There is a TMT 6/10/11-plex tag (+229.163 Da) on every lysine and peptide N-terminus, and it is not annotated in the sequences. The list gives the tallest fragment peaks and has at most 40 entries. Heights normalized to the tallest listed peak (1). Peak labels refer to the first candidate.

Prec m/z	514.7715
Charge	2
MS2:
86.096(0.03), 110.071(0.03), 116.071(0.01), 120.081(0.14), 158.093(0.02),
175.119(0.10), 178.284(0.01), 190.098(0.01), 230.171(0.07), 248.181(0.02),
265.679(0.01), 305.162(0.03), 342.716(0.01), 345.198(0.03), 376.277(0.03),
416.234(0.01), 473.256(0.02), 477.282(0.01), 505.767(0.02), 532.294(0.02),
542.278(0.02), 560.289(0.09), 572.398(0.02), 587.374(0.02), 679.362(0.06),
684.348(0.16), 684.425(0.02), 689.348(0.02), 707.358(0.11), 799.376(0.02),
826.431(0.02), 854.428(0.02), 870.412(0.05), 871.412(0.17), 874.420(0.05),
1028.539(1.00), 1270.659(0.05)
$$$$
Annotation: 175.119 y1 +R | 684.348 y6 | 345.198 b1 +D | 416.234 b2 +A | 473.256 b3 +G | 560.289 b4 +S | 707.358 b5 +F | 854.428 b6 +F | 158.093 y1-NH3 | 305.162 y2-NH3 | 542.278 b4-H2O | 689.348 b5-H2O | 532.294 a4 | 679.362 a5 | 826.431 a6 | 505.767 p-H2O^2 | 1028.539 p | 120.081 immonium F | 230.171 intact tag
Ranking:
1) DAGSFFR, probability 99%
Modifications: only the fixed ones
Intensity explained: 77%
Backbone bonds with an ion: 6 of 6
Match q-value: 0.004
Organism: Mus musculus
Measured neutral mass: 1027.528 Da
Order taken from the database: none

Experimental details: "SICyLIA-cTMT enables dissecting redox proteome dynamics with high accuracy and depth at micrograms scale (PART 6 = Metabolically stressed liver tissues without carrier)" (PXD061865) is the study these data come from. Source organism: Mus musculus. Proteolytic enzyme: trypsin. Instrument = Orbitrap Fusion Lumos. Where isotope peaks gave a fragment's charge, it was converted to its singly charged m/z.